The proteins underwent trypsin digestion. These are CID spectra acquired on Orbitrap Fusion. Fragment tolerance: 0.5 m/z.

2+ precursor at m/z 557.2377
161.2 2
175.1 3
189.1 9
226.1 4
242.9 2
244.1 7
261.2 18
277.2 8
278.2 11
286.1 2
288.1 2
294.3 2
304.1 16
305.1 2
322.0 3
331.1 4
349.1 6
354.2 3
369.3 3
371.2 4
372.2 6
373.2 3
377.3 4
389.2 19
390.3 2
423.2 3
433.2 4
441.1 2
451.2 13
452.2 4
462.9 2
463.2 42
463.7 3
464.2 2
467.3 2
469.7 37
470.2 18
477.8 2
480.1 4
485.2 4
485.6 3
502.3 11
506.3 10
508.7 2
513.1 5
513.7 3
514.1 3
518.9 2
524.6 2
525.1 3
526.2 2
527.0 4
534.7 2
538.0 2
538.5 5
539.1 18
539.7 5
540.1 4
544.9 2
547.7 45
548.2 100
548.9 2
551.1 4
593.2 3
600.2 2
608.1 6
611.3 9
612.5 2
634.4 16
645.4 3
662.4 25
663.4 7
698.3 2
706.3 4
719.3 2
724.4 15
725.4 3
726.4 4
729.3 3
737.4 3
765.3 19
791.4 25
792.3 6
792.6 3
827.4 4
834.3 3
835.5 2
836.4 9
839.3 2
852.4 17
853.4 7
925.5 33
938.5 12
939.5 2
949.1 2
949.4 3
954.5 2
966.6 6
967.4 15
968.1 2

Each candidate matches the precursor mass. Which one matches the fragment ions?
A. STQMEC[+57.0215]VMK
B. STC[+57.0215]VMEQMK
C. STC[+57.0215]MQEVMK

C - STC[+57.0215]MQEVMK. Looking at matched b and y ions, we get 9 for A, 9 for B and 15 for C.

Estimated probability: 99%
Peaks accounted for: {"278.2": "y2", "377.3": "y3", "506.3": "y4", "634.4": "y5", "765.3": "y6", "925.5": "y7", "463.2": "y7^2", "189.1": "b2", "349.1": "b3", "480.1": "b4", "608.1": "b5", "737.4": "b6", "836.4": "b7", "967.4": "b8", "261.2": "y2-NH3", "331.1": "b3-H2O", "719.3": "b6-H2O", "949.4": "b8-H2O", "548.2": "prec-H2O^2"}